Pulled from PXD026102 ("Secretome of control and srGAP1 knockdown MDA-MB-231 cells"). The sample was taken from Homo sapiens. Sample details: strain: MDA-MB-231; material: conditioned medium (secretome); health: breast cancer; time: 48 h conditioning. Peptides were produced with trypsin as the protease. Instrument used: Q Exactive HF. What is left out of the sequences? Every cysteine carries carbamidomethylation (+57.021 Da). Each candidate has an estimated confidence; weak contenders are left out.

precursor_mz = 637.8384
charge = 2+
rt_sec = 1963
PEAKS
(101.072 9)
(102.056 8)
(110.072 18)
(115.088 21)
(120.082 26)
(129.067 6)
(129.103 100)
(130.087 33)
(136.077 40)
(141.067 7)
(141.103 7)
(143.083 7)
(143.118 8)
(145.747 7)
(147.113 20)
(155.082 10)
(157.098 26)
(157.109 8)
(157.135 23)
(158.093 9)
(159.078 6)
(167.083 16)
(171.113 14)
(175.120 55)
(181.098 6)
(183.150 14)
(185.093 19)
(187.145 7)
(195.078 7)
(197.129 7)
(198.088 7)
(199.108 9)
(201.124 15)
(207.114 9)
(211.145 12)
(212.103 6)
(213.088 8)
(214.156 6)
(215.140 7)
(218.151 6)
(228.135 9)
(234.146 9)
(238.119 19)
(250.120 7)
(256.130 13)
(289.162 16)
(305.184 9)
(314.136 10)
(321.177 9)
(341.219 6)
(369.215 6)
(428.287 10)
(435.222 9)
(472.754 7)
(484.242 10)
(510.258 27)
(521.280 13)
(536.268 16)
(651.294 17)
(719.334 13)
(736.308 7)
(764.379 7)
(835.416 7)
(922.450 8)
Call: AAIPSALDTNSSK
Conf.: 99%
Mods: none
Molecular formula: C53H91N15O21
Monoisotopic mass: 1273.6514 Da
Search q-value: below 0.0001
Protein: Galectin-3-binding protein (LGALS3BP, Q08380)
Organism: Homo sapiens
Peak identities: y_1 +K (147.113), y_2 +S (234.146), y_3 +S (321.177), y_4 +N (435.222), y_5 +T (536.268), y_6 +D (651.294), y_7 +L (764.379), y_8 +A (835.416), y_9 +S (922.450), y_10^2 +P (510.258), b_2 +AA (143.083), y_1-H2O (129.103), y_1-NH3 (130.087), a_2 (115.088), internal PSA-H2O (238.119), internal PSA (256.130), internal AIPS (369.215), internal PSALD (484.242)